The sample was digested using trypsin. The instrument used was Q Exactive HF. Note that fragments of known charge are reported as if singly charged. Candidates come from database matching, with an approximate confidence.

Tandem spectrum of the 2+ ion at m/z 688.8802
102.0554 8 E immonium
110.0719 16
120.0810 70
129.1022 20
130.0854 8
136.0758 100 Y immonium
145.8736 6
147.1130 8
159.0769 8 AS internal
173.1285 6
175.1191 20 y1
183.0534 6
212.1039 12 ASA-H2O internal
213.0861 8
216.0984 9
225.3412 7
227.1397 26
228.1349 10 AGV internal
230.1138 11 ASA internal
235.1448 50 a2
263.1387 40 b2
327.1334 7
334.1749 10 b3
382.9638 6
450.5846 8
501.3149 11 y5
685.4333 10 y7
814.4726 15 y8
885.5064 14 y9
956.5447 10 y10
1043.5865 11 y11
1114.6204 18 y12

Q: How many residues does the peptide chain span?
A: 14 residues long.

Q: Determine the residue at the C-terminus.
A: R = arginine.

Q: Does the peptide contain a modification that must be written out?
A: No, there is none to report.

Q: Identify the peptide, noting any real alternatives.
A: VYASAAEALAGVVR (99%)

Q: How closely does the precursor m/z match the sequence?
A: Compared with the calculated m/z (688.8803), the error amounts to -0.1 ppm.

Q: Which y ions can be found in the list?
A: y1, y5, y7, y8, y9, y10, y11 and y12.